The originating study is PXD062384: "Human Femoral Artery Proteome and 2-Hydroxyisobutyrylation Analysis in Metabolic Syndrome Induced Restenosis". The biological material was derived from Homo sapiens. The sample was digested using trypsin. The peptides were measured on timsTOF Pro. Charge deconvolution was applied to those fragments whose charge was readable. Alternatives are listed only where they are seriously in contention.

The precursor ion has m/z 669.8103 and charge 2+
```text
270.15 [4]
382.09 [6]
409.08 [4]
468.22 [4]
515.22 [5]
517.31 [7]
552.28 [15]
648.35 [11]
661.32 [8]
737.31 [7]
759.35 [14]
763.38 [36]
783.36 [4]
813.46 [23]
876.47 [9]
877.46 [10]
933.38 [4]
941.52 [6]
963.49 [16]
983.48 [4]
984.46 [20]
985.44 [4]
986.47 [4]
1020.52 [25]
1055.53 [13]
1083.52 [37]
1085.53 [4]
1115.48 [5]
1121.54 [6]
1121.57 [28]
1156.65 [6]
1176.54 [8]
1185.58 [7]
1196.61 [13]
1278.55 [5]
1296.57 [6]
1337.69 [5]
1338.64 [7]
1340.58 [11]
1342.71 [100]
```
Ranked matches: {"GC[+57.0215]TGSLN[+0.9840]MTLQR": 0.99}
Chemical formula: C52H91N17O20S2; Bond coverage: 7 of 11; Source protein: PDZ and LIM domain protein 5 (PDLIM5, Q96HC4); Residues: 72-83; Taxon: Homo sapiens; Observed mass: 1337.606 Da; Stretches of unproven order: G1-C2, T9-R12
Identified fragments: y6 at 763.38, y10 at 1121.57, y9 at 1020.52, y8 at 963.49, y10-H2O^2 at 552.28, y5 at 648.35, y7+i at 877.46, y7 at 876.47, y4 at 517.31